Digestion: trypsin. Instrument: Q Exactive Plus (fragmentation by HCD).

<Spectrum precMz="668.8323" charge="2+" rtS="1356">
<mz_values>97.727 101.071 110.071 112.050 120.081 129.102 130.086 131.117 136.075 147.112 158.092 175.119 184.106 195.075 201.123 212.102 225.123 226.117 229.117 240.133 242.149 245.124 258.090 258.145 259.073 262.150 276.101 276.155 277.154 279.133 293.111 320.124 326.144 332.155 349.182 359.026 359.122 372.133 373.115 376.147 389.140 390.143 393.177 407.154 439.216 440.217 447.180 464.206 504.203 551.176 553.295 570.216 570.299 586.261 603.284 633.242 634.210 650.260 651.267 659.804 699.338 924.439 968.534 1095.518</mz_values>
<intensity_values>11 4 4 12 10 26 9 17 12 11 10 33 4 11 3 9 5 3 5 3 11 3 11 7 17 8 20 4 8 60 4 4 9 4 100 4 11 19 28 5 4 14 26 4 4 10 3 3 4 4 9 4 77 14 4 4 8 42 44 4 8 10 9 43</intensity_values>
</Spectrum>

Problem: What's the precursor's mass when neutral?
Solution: 1335.650 Da = 2 × (m/z − 1.00728).

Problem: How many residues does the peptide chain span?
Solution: Length: 13 residues.

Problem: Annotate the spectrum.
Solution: y1 at 175.119 | y2 at 262.150 | y5 at 570.299 | y6 at 699.338 | y8 at 924.439 | y11 at 1095.518 | b2 at 242.149 | y1-NH3 at 158.092 | y2-NH3 at 245.124 | y12-H2O++ at 603.284 | b2-NH3 at 225.123 | int(GGP) at 212.102 | immonium Q at 101.071

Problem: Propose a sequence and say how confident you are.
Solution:
1. LQGGGPQEPPNSR - 0.99

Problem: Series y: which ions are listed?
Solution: y1, y2, y5, y6, y8 and y11.

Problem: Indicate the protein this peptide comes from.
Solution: Kinesin light chain (Klc2, Q91YS4), residues 561 to 573.